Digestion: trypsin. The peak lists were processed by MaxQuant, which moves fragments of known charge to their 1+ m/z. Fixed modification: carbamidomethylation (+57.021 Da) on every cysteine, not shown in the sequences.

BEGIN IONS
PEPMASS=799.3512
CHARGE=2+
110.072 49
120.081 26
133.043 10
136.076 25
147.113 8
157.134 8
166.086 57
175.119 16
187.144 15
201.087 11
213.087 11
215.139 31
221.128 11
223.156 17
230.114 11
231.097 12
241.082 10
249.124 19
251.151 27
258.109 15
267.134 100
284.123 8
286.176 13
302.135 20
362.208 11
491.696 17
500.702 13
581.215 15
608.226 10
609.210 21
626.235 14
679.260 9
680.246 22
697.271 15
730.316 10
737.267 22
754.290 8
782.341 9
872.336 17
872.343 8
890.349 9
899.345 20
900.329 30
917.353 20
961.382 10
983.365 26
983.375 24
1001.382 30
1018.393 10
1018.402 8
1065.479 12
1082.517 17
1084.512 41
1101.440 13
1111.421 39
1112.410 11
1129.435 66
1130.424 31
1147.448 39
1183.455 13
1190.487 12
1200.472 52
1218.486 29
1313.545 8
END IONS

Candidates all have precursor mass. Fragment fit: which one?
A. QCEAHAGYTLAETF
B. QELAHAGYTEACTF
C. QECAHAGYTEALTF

C fits best. Counting the matched b and y ions gives 7 for A, 3 for B and 10 for C.

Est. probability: 0.99
Fragment ions: y1 166.086; y2 267.134; b2 258.109; b5 626.235; b6 697.271; b7 754.290; b8 917.353; b9 1018.402; b10 1147.448; b11 1218.486; y2-18 249.124; y3-18 362.208; b2-17 241.082; b5-18 608.226; b5-17 609.210; b6-18 679.260; b6-17 680.246; b7-17 737.267; b8-18 899.345; b8-17 900.329; b9-17 1001.382; b9-18^2+ 500.702; b10-18 1129.435; b10-17 1130.424; b11-18 1200.472; a2 230.114; a11 1190.487; internal LT-28 187.144; internal EA 201.087; internal TE-18 213.087; internal LT 215.139; internal TE 231.097; internal TEA-18 284.123; internal ALT 286.176; internal TEA 302.135; imm(H) 110.072; imm(F) 120.081; imm(C(cam)) 133.043; imm(Y) 136.076